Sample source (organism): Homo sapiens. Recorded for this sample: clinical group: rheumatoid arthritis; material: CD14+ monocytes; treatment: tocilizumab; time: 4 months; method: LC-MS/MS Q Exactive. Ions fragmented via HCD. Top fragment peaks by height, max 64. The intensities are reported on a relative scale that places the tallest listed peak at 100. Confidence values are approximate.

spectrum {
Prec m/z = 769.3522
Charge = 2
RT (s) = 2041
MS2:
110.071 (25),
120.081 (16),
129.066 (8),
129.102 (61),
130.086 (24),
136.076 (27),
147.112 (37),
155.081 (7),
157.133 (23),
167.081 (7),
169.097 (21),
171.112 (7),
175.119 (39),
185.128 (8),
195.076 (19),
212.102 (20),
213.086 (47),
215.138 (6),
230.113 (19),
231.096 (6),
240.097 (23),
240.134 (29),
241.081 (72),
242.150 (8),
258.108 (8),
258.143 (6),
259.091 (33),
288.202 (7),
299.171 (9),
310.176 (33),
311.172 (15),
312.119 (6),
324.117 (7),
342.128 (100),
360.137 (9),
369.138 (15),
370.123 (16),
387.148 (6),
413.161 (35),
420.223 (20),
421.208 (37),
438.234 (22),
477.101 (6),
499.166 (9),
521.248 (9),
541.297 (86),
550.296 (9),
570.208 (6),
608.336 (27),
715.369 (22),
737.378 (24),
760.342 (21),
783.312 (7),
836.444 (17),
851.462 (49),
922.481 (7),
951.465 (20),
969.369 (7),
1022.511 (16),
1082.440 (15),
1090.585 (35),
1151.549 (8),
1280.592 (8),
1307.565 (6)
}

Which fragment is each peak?
129.102	y1-H2O
130.086	y1-NH3
136.076	Imm-Y
147.112	y1
230.113	a2
240.097	b2-H2O
241.081	b2-NH3
258.108	b2
299.171	GIQ internal
310.176	y2
369.138	b3-H2O
370.123	b3-NH3
387.148	b3
420.223	y3-H2O
421.208	y3-NH3
438.234	y3
499.166	b4-NH3
570.208	b5-NH3
608.336	y5
737.378	y6
760.342	parent-H2O++
783.312	b7-H2O
836.444	y7
951.465	y8
969.369	b9-H2O
1022.511	y9
1151.549	y10
1280.592	y11

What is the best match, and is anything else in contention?
QEEEADVEGIQYK
How sure: 99%

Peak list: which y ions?
y1, y2, y3, y5, y6, y7, y8, y9, y10 and y11.

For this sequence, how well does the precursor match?
With a calculated m/z of 769.3545, the error comes to -2.9 ppm.